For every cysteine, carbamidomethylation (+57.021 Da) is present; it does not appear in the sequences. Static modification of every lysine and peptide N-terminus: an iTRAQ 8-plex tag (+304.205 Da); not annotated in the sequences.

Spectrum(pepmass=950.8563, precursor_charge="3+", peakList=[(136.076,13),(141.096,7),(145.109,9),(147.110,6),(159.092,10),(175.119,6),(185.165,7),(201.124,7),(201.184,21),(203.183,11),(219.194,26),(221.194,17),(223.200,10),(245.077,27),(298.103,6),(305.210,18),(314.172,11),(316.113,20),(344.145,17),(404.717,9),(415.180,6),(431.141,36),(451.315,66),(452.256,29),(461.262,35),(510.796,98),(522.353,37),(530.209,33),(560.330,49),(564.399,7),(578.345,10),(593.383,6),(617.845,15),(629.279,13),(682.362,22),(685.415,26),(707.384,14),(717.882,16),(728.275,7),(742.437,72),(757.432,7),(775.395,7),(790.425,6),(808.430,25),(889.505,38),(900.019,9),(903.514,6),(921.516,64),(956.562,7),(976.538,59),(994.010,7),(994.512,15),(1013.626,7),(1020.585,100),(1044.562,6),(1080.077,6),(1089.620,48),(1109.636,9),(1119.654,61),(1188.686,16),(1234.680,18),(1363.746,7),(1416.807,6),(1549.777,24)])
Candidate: SSVETLVVDEADLVLSFGYAK (0.99)
Modifications: only the fixed ones; Theoretical neutral mass: 2849.5524 Da; Error: -1.9 ppm; Explained intensity: 67%; Cleavages seen: 17 of 20; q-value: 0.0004; Source protein: RNA helicase (PTTT1_LOCUS25847, A0A8J9T6Z0); Taxon: Phaeodactylum tricornutum; Precursor neutral mass: 2849.547 Da; Stretches of unproven order: S1-V3, E10-A11
What each peak is: {"y1": 451.315, "y2": 522.353, "y3": 685.415, "y4": 742.437, "y5": 889.505, "y6": 976.538, "y7": 1089.620, "y8": 1188.686, "y10": 1416.807, "b3": 578.345, "b4": 707.384, "b5": 808.430, "b6": 921.516, "b7": 1020.585, "b8": 1119.654, "b9": 1234.680, "b12": 1549.777, "b2-18": 461.262, "b3-18": 560.330, "b5-18": 790.425, "b6-18": 903.514, "int LS": 201.124, "int DE": 245.077, "int DEA-18": 298.103, "int VVD": 314.172, "int DEA": 316.113, "int VDE": 344.145, "int VDEA": 415.180, "int DEAD": 431.141, "Imm-Y": 136.076, "cleaved tag": 305.210}

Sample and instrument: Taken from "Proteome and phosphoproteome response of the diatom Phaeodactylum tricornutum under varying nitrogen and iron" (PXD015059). The biological material was derived from Phaeodactylum tricornutum. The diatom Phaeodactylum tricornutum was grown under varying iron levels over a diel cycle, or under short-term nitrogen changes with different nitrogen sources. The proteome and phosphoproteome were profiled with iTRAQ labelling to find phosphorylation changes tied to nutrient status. The sample: material: cells. enzyme=trypsin. Run on LTQ Orbitrap Velos.